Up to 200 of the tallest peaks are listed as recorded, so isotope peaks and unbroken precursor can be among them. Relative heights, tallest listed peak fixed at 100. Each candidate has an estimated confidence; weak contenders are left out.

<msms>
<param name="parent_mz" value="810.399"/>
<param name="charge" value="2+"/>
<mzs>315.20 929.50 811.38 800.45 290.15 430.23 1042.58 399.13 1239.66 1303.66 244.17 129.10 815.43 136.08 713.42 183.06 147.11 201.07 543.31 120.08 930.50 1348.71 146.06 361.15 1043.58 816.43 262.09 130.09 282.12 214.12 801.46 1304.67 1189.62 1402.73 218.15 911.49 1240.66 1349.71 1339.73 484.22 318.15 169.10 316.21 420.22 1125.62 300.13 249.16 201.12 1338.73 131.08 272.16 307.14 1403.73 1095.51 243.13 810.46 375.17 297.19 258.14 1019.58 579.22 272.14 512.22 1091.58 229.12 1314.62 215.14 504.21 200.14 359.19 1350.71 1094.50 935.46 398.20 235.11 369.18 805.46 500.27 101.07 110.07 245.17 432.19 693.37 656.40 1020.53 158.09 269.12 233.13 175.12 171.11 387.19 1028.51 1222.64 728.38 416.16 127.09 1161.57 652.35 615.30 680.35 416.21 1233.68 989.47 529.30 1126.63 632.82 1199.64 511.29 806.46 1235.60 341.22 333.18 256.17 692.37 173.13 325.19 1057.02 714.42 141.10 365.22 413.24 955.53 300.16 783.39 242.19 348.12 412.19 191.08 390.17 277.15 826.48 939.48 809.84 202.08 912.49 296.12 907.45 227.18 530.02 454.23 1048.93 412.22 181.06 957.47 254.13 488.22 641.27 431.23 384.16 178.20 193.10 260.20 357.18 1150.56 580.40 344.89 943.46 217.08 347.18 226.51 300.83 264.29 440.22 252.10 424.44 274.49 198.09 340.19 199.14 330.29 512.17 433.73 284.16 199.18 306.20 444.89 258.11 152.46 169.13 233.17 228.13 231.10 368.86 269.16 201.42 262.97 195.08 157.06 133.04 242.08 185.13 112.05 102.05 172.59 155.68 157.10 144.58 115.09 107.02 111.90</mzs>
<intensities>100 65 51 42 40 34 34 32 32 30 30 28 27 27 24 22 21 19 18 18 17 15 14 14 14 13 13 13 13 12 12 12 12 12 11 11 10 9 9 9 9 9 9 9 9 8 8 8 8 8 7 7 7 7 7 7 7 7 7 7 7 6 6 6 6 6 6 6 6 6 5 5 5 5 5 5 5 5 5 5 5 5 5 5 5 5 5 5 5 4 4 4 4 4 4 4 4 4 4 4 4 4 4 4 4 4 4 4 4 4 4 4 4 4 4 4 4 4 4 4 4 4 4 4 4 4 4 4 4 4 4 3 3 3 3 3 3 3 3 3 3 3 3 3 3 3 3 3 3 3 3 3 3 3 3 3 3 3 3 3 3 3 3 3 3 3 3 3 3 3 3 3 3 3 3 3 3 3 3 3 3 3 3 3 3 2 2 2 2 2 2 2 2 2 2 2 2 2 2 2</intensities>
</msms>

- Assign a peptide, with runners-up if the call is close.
  [Acetyl]-S[Phospho]IDEIINGIIN[Deamidated]PAK
Confidence: high, 99%

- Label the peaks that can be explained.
  * 102.05 = immonium E
* 129.10 = y_1-H2O+
* 130.09 = y_1-NH3+
* 147.11 = y_1+
* 200.14 = y_2-H2O+
* 201.12 = y_2-NH3+
* 218.15 = y_2+
* 297.19 = y_3-H2O+
* 315.20 = y_3+
* 316.21 = y_3+ isotope
* 412.22 = y_4-H2O+
* 430.23 = y_4+
* 431.23 = y_4+ isotope
* 543.31 = y_5+
* 656.40 = y_6+
* 713.42 = y_7+
* 714.42 = y_7+ isotope

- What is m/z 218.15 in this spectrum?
  mz=218.15; ion=y_2+; description=the last 2 residues (AK), charge 1+

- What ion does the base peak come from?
  The peak at m/z 315.20 is the ion y_3+, which here means the last 3 residues (PAK), charge 1+.

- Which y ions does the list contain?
  y1, y2, y3, y4, y5, y6 and y7.